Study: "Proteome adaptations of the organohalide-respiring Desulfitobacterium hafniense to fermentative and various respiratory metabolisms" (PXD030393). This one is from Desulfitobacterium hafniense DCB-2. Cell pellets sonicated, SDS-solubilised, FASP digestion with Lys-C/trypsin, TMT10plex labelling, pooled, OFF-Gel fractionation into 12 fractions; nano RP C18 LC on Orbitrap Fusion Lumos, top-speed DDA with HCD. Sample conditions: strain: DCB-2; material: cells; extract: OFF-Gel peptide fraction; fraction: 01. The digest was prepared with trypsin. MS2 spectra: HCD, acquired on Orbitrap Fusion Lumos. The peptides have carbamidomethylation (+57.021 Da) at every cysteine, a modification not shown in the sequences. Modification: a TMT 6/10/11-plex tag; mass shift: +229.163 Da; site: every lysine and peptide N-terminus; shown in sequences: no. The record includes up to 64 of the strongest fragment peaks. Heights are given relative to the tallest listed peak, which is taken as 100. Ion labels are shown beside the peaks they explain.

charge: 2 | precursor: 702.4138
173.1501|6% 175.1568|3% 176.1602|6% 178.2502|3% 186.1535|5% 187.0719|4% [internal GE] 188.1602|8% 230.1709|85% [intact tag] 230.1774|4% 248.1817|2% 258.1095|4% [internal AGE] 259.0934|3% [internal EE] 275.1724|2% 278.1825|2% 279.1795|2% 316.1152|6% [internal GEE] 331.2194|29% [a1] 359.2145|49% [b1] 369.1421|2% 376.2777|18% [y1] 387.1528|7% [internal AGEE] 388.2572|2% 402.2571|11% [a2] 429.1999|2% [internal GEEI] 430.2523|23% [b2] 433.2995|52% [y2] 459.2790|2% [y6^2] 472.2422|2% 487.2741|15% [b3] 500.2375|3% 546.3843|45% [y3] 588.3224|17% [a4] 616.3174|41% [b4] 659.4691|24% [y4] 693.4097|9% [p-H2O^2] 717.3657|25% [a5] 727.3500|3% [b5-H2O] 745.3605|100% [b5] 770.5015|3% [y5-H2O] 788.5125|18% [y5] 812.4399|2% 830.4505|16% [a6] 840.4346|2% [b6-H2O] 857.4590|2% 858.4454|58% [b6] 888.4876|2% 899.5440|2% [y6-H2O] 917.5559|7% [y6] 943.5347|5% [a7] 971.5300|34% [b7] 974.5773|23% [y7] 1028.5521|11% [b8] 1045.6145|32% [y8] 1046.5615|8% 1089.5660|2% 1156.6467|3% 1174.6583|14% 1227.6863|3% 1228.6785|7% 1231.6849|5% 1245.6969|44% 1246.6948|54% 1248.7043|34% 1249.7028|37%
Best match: EAGEEILGK
Posterior probability: 99%
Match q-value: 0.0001 | Source protein: Amidohydrolase (Dhaf_4224, B8FUG1) | Position in protein: 314-322 | Organism: Desulfitobacterium hafniense | Stretches of unproven order: none